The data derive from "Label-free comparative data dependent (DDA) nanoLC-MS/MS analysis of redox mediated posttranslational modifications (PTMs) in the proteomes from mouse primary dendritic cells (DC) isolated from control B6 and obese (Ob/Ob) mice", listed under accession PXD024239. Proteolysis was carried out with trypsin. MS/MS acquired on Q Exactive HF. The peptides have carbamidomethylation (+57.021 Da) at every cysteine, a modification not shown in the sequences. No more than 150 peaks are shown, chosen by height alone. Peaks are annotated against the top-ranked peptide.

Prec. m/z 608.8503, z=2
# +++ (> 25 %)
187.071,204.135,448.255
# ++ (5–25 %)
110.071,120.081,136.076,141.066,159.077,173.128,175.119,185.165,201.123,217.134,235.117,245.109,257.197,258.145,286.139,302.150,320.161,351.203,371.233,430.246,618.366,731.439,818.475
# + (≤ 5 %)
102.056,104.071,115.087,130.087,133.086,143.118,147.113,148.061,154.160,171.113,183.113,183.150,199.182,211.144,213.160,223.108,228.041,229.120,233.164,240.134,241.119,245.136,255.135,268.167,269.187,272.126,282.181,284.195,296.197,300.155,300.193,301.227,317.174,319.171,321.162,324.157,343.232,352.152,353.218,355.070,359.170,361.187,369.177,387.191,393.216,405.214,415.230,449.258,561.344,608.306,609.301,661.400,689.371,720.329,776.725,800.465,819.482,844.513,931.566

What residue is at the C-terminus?
Lysine (K).

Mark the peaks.
y4 (448.255), b2 (187.071), y2 (204.135), b3 (286.139), y8 (818.475), a3 (258.145), a2 (159.077), y6 (618.366), imm(F) (120.081), y3 (351.203), int. VI-CO (185.165), int. IS (201.123), y4-H2O (430.246), int. IS-CO (173.128), y7 (731.439), int. PFG (302.150), y9 (931.566), y4+i (449.258), int. IS-H2O (183.113), y1 (147.113), y1-NH3 (130.087), int. LG (171.113), int. LG-CO (143.118), int. VI (213.160), imm(E) (102.056), int. LP-CO (183.150), int. LP (211.144), y5 (561.344), y8-H2O (800.465), int. VIS (300.193), int. GLP (268.167), int. EV (229.120), int. VIS-H2O (282.181), y8+i (819.482), int. LGL (284.195)

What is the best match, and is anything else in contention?
GEVISLGLPFGK
Estimated probability: 0.99

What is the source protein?
Polypyrimidine tract-binding protein 1 (Ptbp1, P17225), residues 72 to 83.

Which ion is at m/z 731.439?
The peak at m/z 731.439 is y7: the last 7 residues (LGLPFGK), charge 1+.

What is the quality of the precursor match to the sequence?
The m/z calculates to 608.8504, so the error is -0.2 ppm.